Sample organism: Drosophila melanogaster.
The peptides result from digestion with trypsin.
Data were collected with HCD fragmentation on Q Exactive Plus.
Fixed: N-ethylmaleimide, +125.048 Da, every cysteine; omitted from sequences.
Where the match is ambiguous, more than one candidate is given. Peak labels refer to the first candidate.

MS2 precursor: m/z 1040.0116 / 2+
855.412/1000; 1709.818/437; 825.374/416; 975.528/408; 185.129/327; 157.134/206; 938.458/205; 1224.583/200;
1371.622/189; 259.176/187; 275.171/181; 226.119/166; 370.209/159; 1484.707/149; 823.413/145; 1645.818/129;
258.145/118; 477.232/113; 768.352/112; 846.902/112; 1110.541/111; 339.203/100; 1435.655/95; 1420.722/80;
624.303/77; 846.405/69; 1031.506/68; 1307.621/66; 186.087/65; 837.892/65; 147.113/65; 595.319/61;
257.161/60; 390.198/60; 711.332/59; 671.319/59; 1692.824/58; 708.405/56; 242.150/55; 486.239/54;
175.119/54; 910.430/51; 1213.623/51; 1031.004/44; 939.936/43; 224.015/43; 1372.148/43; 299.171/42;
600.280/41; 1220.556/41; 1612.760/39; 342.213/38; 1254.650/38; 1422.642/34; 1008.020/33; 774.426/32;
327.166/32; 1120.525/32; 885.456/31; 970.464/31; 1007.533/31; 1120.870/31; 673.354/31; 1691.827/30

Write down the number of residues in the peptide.
It contains 20 residues.

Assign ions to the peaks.
147.113 y1 | 157.134 a2 | 185.129 b2 | 186.087 internal-GQ | 226.119 internal-QP | 242.150 b3 | 257.161 y2-H2O | 258.145 y2-NH3 | 275.171 y2 | 299.171 internal-LGQ | 339.203 internal-PQL | 342.213 a4 | 370.209 b4 | 390.198 y3 | 477.232 y4 | 486.239 internal-PQLM(ox) | 595.319 b6 | 600.280 internal-PQLM(ox)N | 624.303 y5 | 671.319 internal-PQLM(ox)NA | 708.405 b7 | 711.332 y6 | 768.352 y7 | 823.413 y16-CH4SO 2+ | 825.374 y8 | 846.405 y16-H2O 2+ | 846.902 y16-NH3 2+ | 855.412 y16 2+ | 910.430 y17-H2O 2+ | 938.458 y9 | 1008.020 prec-CH4SO 2+ | 1031.004 prec-H2O 2+ | 1031.506 prec-NH3 2+ | 1110.541 y11 | 1224.583 y12 | 1254.650 b12 | 1307.621 y13-CH4SO | 1371.622 y13 | 1484.707 y14 | 1612.760 y15 | 1645.818 y16-CH4SO | 1709.818 y16

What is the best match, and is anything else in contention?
{"ALGQPQLM(ox)NATLGGSFSDQK": "near certain, 99%"}

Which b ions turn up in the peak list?
b2, b3, b4, b6, b7 and b12.

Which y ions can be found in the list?
y1, y2, y3, y4, y5, y6, y7, y8, y9, y11, y12, y13, y14, y15 and y16.

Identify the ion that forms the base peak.
m/z 855.412 corresponds to y16 2+, i.e. the last 16 residues (PQLMNATLGGSFSDQK), charge 2+.